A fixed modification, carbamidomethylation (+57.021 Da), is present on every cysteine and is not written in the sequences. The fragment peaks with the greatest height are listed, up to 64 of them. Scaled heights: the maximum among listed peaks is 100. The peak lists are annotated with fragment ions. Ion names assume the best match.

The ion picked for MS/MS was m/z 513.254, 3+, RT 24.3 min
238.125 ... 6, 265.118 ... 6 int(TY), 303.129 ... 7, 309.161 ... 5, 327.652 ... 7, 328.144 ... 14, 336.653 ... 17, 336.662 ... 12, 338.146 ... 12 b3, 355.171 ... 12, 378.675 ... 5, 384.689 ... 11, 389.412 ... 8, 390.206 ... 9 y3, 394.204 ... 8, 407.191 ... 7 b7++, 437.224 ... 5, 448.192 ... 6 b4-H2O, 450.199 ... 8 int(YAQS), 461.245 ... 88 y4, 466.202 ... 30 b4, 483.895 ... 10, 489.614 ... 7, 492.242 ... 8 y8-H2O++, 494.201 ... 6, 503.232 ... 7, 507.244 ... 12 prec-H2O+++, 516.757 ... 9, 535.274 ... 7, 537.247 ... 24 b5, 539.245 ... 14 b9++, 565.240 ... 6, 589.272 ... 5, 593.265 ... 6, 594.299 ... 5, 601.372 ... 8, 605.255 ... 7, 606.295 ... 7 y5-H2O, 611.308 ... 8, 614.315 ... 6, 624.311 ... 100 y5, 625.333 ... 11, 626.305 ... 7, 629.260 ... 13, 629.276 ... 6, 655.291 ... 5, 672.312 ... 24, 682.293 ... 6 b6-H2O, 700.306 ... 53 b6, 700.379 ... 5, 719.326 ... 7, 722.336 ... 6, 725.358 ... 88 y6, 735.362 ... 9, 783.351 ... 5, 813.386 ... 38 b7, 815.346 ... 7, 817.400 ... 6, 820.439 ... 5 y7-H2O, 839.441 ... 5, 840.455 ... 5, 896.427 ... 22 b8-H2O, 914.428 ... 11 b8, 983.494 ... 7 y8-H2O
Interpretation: AEHQAYLTYAQSR - 99%
Formula: C67H100N20O22; Calculated mass: 1536.7321 Da; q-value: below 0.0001; Order not fixed by the main ion series: A1-H3, Q11-R13

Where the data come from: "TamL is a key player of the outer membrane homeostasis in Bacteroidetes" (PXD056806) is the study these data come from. The sample was sourced from Flavobacterium johnsoniae. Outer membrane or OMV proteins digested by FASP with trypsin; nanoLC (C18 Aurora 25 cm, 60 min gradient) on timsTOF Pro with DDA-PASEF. Conditions of this sample: medium: CYE medium. Proteins were subjected to digestion with trypsin. The instrument used was timsTOF Pro.